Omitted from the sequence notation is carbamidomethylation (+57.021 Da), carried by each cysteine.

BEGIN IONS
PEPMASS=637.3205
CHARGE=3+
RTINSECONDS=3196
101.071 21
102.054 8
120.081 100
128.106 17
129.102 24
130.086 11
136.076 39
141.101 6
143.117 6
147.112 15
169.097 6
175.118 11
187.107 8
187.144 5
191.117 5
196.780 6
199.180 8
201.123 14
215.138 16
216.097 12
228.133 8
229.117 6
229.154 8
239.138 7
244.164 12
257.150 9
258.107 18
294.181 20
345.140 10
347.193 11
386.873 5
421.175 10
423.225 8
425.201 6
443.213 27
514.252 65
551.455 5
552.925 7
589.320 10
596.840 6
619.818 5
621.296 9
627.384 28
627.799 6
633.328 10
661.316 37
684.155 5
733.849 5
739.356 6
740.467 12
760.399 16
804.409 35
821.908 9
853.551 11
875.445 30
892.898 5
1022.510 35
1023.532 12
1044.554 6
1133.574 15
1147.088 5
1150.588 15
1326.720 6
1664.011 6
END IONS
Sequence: (+42.01)-ITGEAFVQFASQELAEK
Confidence: near certain
Runners-up: n/a
Monoisotopic mass: 1908.9469 Da; Mass error: -3.8 ppm; Precursor neutral mass: 1908.940 Da; Stretches of unproven order: I1-T2, G3-E4, S11-Q12, E13-L14, A15-E16
Interpreted peaks:
101.071: imm(Q)
102.054: imm(E)
120.081: imm(F)
128.106: a(1)+
129.102: y(1)-H2O+
130.086: y(1)-NH3+
147.112: y(1)+
216.097: SQ internal
228.133: VQ internal
229.154: a(2)+
239.138: b(2)-H2O+
257.150: b(2)+
258.107: QE internal
345.140: SQE internal
347.193: y(3)+
425.201: b(4)-H2O+
443.213: b(4)+
514.252: b(5)+
589.320: y(5)+
633.328: a(6)+
661.316: b(6)+
760.399: b(7)+
804.409: y(7)+
875.445: y(8)+
1022.510: y(9)+
1150.588: y(10)+

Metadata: Species sampled: Homo sapiens. Proteins were cut into peptides with trypsin. The spectra were recorded with HCD fragmentation.